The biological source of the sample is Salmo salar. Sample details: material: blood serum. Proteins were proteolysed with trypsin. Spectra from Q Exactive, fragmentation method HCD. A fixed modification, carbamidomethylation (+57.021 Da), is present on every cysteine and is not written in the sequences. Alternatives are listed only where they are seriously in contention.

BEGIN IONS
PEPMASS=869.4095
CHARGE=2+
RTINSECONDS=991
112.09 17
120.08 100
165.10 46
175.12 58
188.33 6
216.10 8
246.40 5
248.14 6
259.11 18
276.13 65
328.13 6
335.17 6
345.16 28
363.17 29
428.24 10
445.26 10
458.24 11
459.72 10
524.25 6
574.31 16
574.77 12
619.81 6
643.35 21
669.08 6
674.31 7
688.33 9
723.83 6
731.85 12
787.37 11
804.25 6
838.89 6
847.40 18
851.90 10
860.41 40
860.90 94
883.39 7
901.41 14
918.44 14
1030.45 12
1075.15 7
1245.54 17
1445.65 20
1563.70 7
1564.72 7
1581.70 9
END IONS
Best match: FQSINTENTEENRR (secure, 99%)
Modified residues: none; Chemical formula: C70H112N24O28; Monoisotopic mass: 1736.8078 Da; Precursor mass error: -1.9 ppm; Matched intensity: 79%; Bond coverage: 8 of 13; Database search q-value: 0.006; Observed mass: 1736.804 Da; Order not shown by the fragments: F1-Q2, I4-N5, N8-E10, N12-R13
Identified fragments:
  175.12 y1
  445.26 y3
  574.31 y4
  918.44 y7
  459.72 y7^2+
  524.25 y8^2+
  574.77 y9^2+
  688.33 y11^2+
  731.85 y12^2+
  276.13 b2
  363.17 b3
  1563.70 b13
  428.24 y3-NH3
  787.37 y6-NH3
  901.41 y7-NH3
  1030.45 y8-NH3
  1245.54 y10-NH3
  1445.65 y12-NH3
  259.11 b2-NH3
  345.16 b3-H2O
  458.24 b4-H2O
  674.31 b6-NH3
  248.14 a2
  335.17 a3
  860.41 parent-H2O^2+
  860.90 parent-NH3^2+
  216.10 int(QS)
  112.09 immonium R-NH3
  120.08 immonium F